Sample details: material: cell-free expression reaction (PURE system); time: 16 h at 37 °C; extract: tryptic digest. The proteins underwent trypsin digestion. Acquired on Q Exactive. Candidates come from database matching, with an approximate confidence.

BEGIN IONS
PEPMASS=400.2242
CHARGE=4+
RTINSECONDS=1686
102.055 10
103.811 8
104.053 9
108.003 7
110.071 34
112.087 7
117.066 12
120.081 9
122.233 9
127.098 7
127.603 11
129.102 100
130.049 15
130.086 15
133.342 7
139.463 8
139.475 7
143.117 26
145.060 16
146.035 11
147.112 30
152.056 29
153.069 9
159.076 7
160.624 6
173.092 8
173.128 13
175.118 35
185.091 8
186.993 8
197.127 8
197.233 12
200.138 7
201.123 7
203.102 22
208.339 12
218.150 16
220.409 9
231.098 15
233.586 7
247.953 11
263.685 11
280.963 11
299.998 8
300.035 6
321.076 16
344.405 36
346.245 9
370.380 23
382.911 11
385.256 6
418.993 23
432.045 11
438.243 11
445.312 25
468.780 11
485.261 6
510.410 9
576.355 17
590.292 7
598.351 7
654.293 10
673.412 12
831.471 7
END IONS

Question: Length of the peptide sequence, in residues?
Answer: It contains 15 residues.

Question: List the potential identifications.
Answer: TKHAVTEASPMVKAK
Conf.: 0.99
Runners-up: nothing close

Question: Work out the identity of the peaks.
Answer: imm. E at 102.055; imm. M at 104.053; imm. H at 110.071; y1-H2O at 129.102; y1-NH3 at 130.086; y1 at 147.112; y2-H2O at 200.138; y2-NH3 at 201.123; y2 at 218.150; y3 at 346.245; b4 at 438.243; y4 at 445.312; y5 at 576.355; y6 at 673.412; y8 at 831.471